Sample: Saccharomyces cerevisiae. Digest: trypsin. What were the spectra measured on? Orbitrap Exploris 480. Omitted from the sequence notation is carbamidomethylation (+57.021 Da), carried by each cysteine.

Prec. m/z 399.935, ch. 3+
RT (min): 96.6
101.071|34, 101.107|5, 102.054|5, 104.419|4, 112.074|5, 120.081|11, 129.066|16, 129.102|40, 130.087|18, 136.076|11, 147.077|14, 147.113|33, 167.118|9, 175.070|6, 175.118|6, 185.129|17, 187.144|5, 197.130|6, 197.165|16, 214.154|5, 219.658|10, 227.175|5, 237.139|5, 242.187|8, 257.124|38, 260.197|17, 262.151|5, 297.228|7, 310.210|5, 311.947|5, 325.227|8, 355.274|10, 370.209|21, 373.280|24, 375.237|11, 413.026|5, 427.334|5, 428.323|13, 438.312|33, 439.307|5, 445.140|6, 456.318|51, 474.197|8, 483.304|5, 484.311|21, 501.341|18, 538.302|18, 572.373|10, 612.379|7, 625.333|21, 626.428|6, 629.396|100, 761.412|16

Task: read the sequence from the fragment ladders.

Precursor m/z 399.935 at 3+ works out to 1196.783 Da neutral mass.

y series read C-terminus first; origin at water plus a proton (19.018):
y1 147.113: +128.095 = K
y2 260.197: +113.084 = L/I
y3 373.280: +113.083 = L/I
y4 501.341: +128.061 = Q
y5 572.373: +71.032 = A
y6 629.396: +57.023 = G
Delta (MH+ - last y): 568.39 = a gap, not read here

The b series goes from the N-terminus, and its starting value is a proton (1.007):
b2 242.187: +241.180 = a gap (could be K + L/I, in either order)
b3 355.274: +113.087 = L/I
b4 456.318: +101.044 = T
b6 626.428: +170.110 = a gap (could be A + V, or G + L/I, in either order)

From b 456.318, y 629.396 and the neutral mass: 113.08 = L/I

Result: [241.180]LTLGAQLLK, incomplete where a mass is shown. Any L could be I.

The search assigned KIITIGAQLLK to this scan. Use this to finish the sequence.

241.180: KI, 241.179 by calculation
Total: 1196.786 Da calculated, 1196.783 Da from the precursor.

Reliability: 99%
Ions assigned:
101.071 → imm Q
101.107 → a1+
129.066 → internal GA
129.102 → y1-H2O+
130.087 → y1-NH3+
147.113 → y1+
187.144 → y3++
219.658 → b4-H2O++
227.175 → internal II
242.187 → b2+
257.124 → internal GAQ
260.197 → y2+
355.274 → b3+
370.209 → internal IGAQ
373.280 → y3+
428.323 → a4+
438.312 → b4-H2O+
456.318 → b4+
484.311 → y4-NH3+
501.341 → y4+
572.373 → y5+
612.379 → y6-NH3+
626.428 → b6+
629.396 → y6+